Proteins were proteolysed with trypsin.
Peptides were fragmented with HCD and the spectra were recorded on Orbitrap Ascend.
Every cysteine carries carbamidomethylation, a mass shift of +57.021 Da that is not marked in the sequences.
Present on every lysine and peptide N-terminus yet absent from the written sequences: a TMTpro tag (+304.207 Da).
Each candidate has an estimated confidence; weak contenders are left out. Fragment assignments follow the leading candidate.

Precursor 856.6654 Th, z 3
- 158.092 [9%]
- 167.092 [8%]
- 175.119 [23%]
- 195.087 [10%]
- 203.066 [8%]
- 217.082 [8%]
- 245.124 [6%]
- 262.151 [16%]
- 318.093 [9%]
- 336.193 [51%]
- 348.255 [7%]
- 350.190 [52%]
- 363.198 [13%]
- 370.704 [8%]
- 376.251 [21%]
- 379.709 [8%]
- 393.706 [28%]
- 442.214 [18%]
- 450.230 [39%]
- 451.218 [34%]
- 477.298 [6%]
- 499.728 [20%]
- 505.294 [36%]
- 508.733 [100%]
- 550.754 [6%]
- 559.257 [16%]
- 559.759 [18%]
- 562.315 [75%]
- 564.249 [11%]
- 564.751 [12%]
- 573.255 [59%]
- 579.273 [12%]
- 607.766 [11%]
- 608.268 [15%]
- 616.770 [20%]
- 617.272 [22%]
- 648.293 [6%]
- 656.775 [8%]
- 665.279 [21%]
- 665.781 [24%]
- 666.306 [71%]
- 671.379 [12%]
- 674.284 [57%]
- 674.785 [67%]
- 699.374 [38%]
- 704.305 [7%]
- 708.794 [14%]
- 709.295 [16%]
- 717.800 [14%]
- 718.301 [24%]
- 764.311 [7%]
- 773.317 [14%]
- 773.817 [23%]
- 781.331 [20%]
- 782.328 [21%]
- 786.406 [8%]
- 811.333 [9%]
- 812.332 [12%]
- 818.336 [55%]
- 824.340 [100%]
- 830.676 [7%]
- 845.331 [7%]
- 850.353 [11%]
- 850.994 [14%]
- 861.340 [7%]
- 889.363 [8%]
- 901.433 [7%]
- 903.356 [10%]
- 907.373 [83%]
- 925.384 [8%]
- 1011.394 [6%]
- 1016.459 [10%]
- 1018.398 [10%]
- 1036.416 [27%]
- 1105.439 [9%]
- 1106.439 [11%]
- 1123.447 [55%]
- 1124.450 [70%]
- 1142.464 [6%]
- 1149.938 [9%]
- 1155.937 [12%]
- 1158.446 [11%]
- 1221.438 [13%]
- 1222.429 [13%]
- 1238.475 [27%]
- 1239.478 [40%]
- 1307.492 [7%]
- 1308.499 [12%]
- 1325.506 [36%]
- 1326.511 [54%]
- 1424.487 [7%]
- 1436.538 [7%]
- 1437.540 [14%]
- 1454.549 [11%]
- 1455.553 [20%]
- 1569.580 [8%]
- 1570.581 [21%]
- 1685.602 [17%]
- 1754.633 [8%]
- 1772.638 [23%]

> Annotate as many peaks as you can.
175.119 y1 +R, 262.151 y2 +S, 363.198 y3 +T, 450.230 y4 +S, 579.273 y5 +E, 666.306 y6 +S, 781.331 y7 +D, 376.251 b1 +A, 505.294 b2 +E, 562.315 b3 +G, 699.374 b4 +H, 350.190 b4^2+, 786.406 b5 +S, 393.706 b5^2+, 901.433 b6 +D, 451.218 b6^2+, 1016.459 b7 +D, 508.733 b7^2+, 573.255 b8^2+ +E, 616.770 b9^2+ +S, 674.284 b10^2+ +D, 717.800 b11^2+ +S, 782.328 b12^2+ +E, 158.092 y1-17, 245.124 y2-17, 648.293 y6-18, 764.311 y7-17, 850.353 y8-98, 907.373 y9-98, 1036.416 y10-98, 1123.447 y11-98, 1238.475 y12-98, 1325.506 y13-98, 1454.549 y14-98, 1569.580 y15-98, 442.214 b6-18^2+, 499.728 b7-18^2+, 564.249 b8-18^2+, 607.766 b9-18^2+, 665.279 b10-18^2+, 708.794 b11-18^2+, 773.317 b12-18^2+, 348.255 a1, 477.298 a2, 671.379 a4, 850.994 prec-17^3+, 167.092 int(GH-28), 195.087 int(GH), 203.066 int(SD), 217.082 int(ES), 318.093 int(SDD), 564.751 b8-18^2+ isotope, 608.268 b9-18^2+ isotope, 617.272 b9^2+ isotope, 665.781 b10-18^2+ isotope, 674.785 b10^2+ isotope, 709.295 b11-18^2+ isotope, 718.301 b11^2+ isotope, 773.817 b12-18^2+ isotope, 1124.450 y11-98 isotope, 1239.478 y12-98 isotope, 1326.511 y13-98 isotope, 1455.553 y14-98 isotope

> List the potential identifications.
AEGHSDDESDSEGS(ph)DSESTSR, probability 95%

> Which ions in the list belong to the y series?
y1, y2, y3, y4, y5, y6 and y7.

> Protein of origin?
Serine/threonine-protein kinase 26 (STK26, Q9P289), residues 296 to 316.

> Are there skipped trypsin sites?
Count: 0.

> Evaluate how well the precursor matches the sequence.
Computed m/z 856.6653, giving +0.1 ppm error.